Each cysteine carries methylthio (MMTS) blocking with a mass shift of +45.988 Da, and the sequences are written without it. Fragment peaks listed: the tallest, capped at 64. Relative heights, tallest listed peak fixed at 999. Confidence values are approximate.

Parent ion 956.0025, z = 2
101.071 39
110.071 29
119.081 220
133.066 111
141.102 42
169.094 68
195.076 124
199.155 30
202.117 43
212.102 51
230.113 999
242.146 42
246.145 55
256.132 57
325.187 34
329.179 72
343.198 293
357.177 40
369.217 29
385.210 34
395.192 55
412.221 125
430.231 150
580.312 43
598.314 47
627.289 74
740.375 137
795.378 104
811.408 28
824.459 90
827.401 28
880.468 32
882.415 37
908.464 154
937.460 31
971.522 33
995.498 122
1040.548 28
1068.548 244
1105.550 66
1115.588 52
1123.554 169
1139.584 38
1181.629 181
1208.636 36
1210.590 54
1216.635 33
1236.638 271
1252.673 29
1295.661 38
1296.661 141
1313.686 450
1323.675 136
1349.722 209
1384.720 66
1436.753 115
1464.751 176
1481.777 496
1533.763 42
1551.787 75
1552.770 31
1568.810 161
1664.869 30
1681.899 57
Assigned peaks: [(246.15, "y2 +LN"), (824.46, "y7"), (971.52, "y8 +F"), (1115.59, "y10 +GS"), (1216.64, "y11 +T"), (1313.69, "y12 +P"), (1384.72, "y13 +A"), (1481.78, "y14 +P"), (1568.81, "y15 +S"), (1681.90, "y16 +L"), (230.11, "b2 +TQ"), (343.20, "b3 +L"), (430.23, "b4 +S"), (598.31, "b6 +PA"), (1552.77, "b15"), (1040.55, "y9-H2O"), (1295.66, "y12-H2O"), (1296.66, "y12-NH3"), (1464.75, "y14-NH3"), (1551.79, "y15-NH3"), (1664.87, "y16-NH3"), (212.10, "b2-H2O"), (325.19, "b3-H2O"), (412.22, "b4-H2O"), (580.31, "b6-H2O"), (202.12, "a2"), (627.29, "internal-PTGSFH"), (101.07, "Imm-Q"), (110.07, "Imm-H")]
First choice: TQLSPAPTGSFHISQLLN
Confidence in the match: 0.99
Elemental formula: C85H135N23O27 | Calculated mass: 1909.9898 Da | Precursor error: +0.4 ppm | Bond coverage: 11 of 17 | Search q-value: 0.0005 | Source protein: Vitellogenin (EOD39_12989, A0A662YPP2) | Residues: 815-832 | Precursor neutral mass: 1909.990 Da | Peptide ends: one end was not made by the enzyme | Order not shown by the fragments: T1-Q2, G9-S10, H12-Q15, L17-N18

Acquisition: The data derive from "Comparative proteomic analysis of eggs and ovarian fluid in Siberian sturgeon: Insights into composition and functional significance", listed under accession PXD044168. The sample under study is from Acipenser baerii. Peptides were generated by digestion with trypsin. Recorded on Orbitrap Exploris 480.